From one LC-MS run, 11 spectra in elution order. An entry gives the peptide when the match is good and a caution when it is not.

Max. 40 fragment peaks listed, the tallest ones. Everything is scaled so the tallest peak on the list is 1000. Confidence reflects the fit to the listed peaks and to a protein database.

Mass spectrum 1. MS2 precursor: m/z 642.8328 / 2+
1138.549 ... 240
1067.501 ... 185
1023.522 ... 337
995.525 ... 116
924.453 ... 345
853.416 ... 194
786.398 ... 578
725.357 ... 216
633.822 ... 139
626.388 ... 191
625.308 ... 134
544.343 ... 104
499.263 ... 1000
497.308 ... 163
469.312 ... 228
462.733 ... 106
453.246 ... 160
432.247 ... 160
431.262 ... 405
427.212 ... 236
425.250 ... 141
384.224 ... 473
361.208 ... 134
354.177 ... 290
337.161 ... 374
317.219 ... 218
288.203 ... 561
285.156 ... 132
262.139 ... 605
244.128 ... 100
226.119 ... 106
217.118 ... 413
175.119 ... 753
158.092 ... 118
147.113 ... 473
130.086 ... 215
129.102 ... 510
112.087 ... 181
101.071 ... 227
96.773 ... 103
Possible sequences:
* [Carbamidomethyl]-ARVDPEQAVDK [0.50]
* ARVD[Carbamidomethyl]PEQAVDK [0.10]
Neutral mass: 1283.651 Da
Identified fragments for the leading candidate: 101.071 -> a(1) | 112.087 -> R-NH3 immonium | 129.102 -> y(1)-H2O | 130.086 -> y(1)-NH3 | 147.113 -> y(1) | 244.128 -> y(2)-H2O | 262.139 -> y(2) | 354.177 -> b(6)-H2O(2+) | 361.208 -> y(3) | 427.212 -> b(7)(2+) | 432.247 -> y(4) | 462.733 -> b(8)(2+) | 499.263 -> b(4) | 633.822 -> precursor-H2O(2+) | 725.357 -> b(6) | 786.398 -> y(7) | 853.416 -> b(7) | 924.453 -> b(8) | 995.525 -> a(9) | 1023.522 -> b(9) | 1138.549 -> b(10)

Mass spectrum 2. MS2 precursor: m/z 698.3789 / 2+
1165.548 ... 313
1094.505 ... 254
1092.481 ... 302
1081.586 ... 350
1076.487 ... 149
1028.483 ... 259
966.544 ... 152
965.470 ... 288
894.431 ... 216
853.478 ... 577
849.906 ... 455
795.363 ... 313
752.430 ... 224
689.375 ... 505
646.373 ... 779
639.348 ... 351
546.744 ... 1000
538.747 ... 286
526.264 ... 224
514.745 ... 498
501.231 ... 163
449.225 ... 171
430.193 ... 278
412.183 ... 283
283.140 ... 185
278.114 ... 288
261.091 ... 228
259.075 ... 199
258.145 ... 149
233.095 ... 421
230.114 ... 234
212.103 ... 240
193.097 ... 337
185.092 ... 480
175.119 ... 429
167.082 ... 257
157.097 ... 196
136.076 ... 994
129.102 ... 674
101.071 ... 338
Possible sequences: not identified
Neutral mass: 1394.743 Da

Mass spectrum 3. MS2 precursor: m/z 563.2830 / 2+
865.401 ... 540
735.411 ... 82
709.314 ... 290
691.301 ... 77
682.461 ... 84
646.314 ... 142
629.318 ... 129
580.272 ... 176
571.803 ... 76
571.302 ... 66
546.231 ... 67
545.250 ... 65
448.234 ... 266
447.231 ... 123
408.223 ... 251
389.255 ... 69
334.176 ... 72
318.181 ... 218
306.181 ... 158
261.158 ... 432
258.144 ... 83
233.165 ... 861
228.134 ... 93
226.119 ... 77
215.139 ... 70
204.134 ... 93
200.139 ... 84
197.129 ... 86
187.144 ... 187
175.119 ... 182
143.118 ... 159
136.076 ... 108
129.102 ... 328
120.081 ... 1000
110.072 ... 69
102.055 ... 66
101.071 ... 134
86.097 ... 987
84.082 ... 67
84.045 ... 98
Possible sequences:
* FLGVEGD[Carbamidomethyl]FGK [0.45]
Neutral mass: 1124.551 Da
Identified fragments: 84.045 -> E-H2O immonium | 84.082 -> K-NH3 immonium | 86.097 -> L/I immonium | 102.055 -> E immonium | 120.081 -> F immonium | 129.102 -> y(1)-H2O | 204.134 -> y(2) | 233.165 -> a(2) | 261.158 -> b(2) | 318.181 -> b(3) | 334.176 -> y(3)-NH3 | 580.272 -> y(5) | 691.301 -> y(6)-H2O | 709.314 -> y(6) | 865.401 -> y(8)

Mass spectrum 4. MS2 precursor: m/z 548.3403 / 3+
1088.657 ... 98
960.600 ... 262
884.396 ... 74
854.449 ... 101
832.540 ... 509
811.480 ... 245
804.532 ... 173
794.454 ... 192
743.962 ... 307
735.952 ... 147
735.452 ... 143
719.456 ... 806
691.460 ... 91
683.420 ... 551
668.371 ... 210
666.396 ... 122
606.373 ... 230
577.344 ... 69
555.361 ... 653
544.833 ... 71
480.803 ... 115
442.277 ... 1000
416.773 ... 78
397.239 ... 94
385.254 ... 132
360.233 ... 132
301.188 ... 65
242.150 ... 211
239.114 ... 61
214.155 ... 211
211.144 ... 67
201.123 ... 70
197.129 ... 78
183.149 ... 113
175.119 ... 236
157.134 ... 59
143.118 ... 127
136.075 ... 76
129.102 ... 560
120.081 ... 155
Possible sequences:
* [Carbamidomethyl]-VPRPVLLQQIGPLR [0.50]
Neutral mass: 1641.999 Da
Identified fragments: 129.102 -> a(1) | 175.119 -> y(1) | 183.149 -> internal PL-CO | 197.129 -> internal PV | 211.144 -> internal PL | 214.155 -> internal LQ-CO | 242.150 -> internal LQ | 360.233 -> b(6)(2+) | 385.254 -> y(3) | 416.773 -> b(7)(2+) | 442.277 -> y(4) | 480.803 -> b(8)(2+) | 544.833 -> b(9)(2+) | 555.361 -> y(5) | 606.373 -> b(5) | 666.396 -> y(6)-NH3 | 683.420 -> y(6) | 691.460 -> a(6) | 719.456 -> b(6) | 735.452 -> y(13)-NH3(2+) | 735.952 -> y(13)-NH3(2+) 13C | 743.962 -> y(13)(2+) | 794.454 -> y(7)-NH3 | 811.480 -> y(7) | 832.540 -> b(7) | 960.600 -> b(8) | 1088.657 -> b(9)

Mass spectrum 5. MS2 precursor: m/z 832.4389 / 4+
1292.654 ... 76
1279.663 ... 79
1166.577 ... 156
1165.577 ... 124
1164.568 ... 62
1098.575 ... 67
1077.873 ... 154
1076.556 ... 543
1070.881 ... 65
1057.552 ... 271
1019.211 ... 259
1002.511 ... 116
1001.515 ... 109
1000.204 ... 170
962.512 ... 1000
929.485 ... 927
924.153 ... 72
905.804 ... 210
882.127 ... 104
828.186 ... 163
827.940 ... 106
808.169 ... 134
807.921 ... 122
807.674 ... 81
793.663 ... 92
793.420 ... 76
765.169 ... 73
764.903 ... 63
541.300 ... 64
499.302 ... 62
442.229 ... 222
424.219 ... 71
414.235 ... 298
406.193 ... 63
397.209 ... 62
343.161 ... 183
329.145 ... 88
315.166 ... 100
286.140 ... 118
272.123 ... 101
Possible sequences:
* VGDGLVAAHIIARPHRE[Methyl]VEPALNSSFGLGSKD [0.10]
* VGDGLVAAHIIARPHREVE[Methyl]PALNSSFGLGSKD [0.10]
* VGDGLVAAHIIARPHR[Methyl]EVEPALNSSFGLGSKD [0.10]
* VGDGLVAAHIIAR[Methyl]PHREVEPALNSSFGLGSKD [0.10]
Neutral mass: 3325.726 Da
Identified fragments for the leading candidate: 272.123 -> b(3) | 286.140 -> internal DGL | 315.166 -> internal LNS | 329.145 -> b(4) | 343.161 -> internal GDGL | 406.193 -> y(4) | 414.235 -> a(5) | 424.219 -> b(5)-H2O | 442.229 -> b(5) | 541.300 -> b(6) | 793.420 -> y(30)(4+) | 807.674 -> y(31)(4+) | 807.921 -> y(31)(4+) 13C | 808.169 -> y(31)(4+) 13C2 | 827.940 -> precursor-H2O(4+) | 828.186 -> precursor-NH3(4+) | 882.127 -> y(24)(3+) | 905.804 -> y(25)(3+) | 929.485 -> y(26)(3+) | 962.512 -> y(27)(3+) | 1000.204 -> y(28)(3+) | 1019.211 -> y(29)(3+) | 1057.552 -> y(30)(3+) | 1076.556 -> y(31)(3+) | 1292.654 -> y(13)

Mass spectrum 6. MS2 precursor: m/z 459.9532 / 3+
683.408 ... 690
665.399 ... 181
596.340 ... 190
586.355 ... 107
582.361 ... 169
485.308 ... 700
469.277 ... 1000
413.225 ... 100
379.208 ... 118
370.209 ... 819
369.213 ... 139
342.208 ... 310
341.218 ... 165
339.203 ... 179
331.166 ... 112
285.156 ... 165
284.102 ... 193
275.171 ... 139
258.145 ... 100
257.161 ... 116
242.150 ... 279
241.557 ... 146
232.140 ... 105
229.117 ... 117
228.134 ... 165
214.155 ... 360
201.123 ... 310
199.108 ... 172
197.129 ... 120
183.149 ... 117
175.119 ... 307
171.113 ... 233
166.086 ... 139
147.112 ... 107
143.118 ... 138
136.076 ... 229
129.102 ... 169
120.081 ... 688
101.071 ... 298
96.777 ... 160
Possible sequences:
* [Carbamidomethyl]-AIQVLIPTPLQK [0.75]
Neutral mass: 1376.838 Da
Identified fragments: 101.071 -> a(1) | 129.102 -> y(1)-H2O | 147.112 -> y(1) | 171.113 -> internal PT-CO | 199.108 -> internal PT | 214.155 -> a(2) | 228.134 -> internal QV | 242.150 -> b(2) | 257.161 -> y(2)-H2O | 258.145 -> y(2)-NH3 | 275.171 -> y(2) | 339.203 -> internal PLQ | 341.218 -> internal IQV | 342.208 -> y(6)(2+) | 370.209 -> b(3) | 469.277 -> b(4) | 485.308 -> y(4) | 582.361 -> b(5) | 586.355 -> y(5) | 665.399 -> y(6)-H2O | 683.408 -> y(6)

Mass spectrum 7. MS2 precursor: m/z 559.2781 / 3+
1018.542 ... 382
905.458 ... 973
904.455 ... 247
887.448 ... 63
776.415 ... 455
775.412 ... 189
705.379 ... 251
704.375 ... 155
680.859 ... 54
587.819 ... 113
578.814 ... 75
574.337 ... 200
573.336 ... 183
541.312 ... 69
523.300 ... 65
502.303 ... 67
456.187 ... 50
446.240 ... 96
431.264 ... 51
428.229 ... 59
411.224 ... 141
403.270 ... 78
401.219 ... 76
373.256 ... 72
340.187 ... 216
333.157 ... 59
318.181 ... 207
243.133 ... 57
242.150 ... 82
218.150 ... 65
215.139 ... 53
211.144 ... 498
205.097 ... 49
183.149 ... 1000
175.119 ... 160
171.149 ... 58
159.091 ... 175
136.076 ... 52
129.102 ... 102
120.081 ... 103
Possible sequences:
* EDAWETLK[Carbamidomethyl]GELEAK [0.15]
* EDAWETLKGE[Carbamidomethyl]LEAK [0.10]
* EDAWETLKGELE[Carbamidomethyl]AK [0.10]
Neutral mass: 1674.812 Da
Identified fragments for the leading candidate: 129.102 -> y(1)-H2O | 159.091 -> W immonium | 218.150 -> y(2) | 523.300 -> y(9)(2+) | 578.814 -> y(10)-H2O(2+) | 587.819 -> y(10)(2+) | 680.859 -> y(11)(2+)

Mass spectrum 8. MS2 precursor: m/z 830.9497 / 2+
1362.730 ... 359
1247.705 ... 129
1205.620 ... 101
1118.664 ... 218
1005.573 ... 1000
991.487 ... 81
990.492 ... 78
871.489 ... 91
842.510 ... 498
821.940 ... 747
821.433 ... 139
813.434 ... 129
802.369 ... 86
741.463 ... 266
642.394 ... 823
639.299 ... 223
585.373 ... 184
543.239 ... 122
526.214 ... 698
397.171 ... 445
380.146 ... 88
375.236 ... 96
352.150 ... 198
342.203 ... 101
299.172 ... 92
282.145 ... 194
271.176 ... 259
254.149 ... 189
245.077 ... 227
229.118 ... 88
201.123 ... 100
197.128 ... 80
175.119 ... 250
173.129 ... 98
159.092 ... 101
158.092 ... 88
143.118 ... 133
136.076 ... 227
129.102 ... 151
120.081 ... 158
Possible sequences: unidentified
Neutral mass: 1659.885 Da

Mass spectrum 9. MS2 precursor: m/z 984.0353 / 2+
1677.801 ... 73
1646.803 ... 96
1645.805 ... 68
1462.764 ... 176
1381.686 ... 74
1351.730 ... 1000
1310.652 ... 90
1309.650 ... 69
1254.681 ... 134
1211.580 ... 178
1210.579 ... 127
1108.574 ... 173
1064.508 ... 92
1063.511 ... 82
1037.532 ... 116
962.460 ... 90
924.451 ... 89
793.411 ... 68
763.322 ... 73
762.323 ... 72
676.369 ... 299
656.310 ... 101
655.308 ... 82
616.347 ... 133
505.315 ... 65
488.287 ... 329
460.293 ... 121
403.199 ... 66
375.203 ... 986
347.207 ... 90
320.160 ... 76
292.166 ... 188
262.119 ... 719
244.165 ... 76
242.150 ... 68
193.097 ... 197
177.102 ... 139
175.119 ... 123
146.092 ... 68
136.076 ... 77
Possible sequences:
* [Carbamidomethyl]-FGLIQPPADVDVVMIAPK [0.40]
Neutral mass: 1966.056 Da
Identified fragments: 177.102 -> a(1) | 242.150 -> internal IQ | 244.165 -> y(2) | 262.119 -> b(2) | 347.207 -> a(3) | 375.203 -> b(3) | 460.293 -> a(4) | 488.287 -> b(4) | 616.347 -> b(5) | 676.369 -> y(13)(2+) | 1254.681 -> y(12) | 1351.730 -> y(13) | 1462.764 -> y(14)-NH3

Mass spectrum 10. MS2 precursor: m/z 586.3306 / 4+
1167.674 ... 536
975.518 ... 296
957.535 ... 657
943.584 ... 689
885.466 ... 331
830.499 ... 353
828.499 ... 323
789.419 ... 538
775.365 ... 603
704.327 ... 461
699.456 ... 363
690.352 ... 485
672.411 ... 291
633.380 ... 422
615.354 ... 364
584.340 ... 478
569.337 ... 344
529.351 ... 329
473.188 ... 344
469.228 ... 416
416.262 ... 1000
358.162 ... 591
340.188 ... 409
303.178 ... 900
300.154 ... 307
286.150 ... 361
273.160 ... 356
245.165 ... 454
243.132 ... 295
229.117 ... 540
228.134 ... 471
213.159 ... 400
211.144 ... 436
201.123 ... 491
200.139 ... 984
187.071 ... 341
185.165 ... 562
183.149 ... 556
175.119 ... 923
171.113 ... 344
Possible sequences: no peptide assigned
Neutral mass: 2341.293 Da

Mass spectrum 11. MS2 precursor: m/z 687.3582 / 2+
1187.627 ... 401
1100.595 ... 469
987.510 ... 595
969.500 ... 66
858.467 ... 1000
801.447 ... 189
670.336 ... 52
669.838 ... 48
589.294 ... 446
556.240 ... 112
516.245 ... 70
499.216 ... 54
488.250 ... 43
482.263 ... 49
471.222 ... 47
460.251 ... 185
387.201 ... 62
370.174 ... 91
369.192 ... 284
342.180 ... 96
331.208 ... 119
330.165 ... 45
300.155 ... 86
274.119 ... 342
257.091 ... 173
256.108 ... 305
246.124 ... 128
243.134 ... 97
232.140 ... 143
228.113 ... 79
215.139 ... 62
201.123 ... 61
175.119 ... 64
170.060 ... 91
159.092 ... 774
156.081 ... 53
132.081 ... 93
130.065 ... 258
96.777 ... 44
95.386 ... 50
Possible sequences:
* WSLEGLVT[Formyl]EVGR [0.90]
Neutral mass: 1372.702 Da
Stretches of unproven order: L6-V7
Identified fragments: 159.092 -> W immonium | 175.119 -> y(1) | 201.123 -> internal SL | 215.139 -> internal LE-CO | 232.140 -> y(2) | 243.134 -> internal LE | 246.124 -> a(2) | 256.108 -> b(2)-H2O | 274.119 -> b(2) | 300.155 -> internal LEG | 330.165 -> internal SLE | 331.208 -> y(3) | 369.192 -> b(3)-H2O | 387.201 -> b(3) | 460.251 -> y(4) | 488.250 -> a(4) | 516.245 -> b(4) | 589.294 -> y(5) | 801.447 -> y(7) | 858.467 -> y(8) | 969.500 -> y(9)-H2O | 987.510 -> y(9) | 1100.595 -> y(10) | 1187.627 -> y(11)

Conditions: enzyme=trypsin. Instrument = Q Exactive; fragmentation = HCD.